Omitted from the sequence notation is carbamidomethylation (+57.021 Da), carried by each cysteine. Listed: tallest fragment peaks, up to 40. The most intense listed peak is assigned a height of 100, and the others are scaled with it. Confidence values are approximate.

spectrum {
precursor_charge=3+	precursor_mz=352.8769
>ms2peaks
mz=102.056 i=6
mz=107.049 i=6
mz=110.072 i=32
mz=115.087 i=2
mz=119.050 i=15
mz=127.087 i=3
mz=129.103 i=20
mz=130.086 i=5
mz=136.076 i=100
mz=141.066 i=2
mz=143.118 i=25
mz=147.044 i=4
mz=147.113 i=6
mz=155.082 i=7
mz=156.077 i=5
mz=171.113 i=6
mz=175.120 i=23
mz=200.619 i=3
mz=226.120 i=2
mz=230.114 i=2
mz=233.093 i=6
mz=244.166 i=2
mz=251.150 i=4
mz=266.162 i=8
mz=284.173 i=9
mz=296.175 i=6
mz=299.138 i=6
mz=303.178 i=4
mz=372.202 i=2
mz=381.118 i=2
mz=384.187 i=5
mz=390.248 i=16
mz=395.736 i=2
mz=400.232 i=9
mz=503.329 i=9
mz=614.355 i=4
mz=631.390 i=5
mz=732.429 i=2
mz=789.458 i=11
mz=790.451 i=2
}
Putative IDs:
* AVPGTQISKR - 99%
Mods: none
Calculated monoisotopic mass: 1055.6087 Da
Error: +0.1 ppm
Matched intensity: 29%
Bond coverage: 7 of 9
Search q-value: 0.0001
Neutral mass: 1055.609 Da
Ions assigned:
143.118  a2
171.113  b2
175.120  y1
296.175  y8^3
384.187  int PGTQ
390.248  y3
503.329  y4
614.355  y5-NH3
631.390  y5
732.429  y6
789.458  y7

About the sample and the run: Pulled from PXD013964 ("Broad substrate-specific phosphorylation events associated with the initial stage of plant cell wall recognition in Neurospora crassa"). The analysed material came from Neurospora crassa. Experimental condition: strain: FGSC 2489; genotype: wild type; medium: Vogel's salts, pre-grown on 2% sucrose; treatment: cellobiose; dose: 0.5%; time: 2 minute. Proteolysis was carried out with trypsin. The experiment used Q Exactive as its mass spectrometer.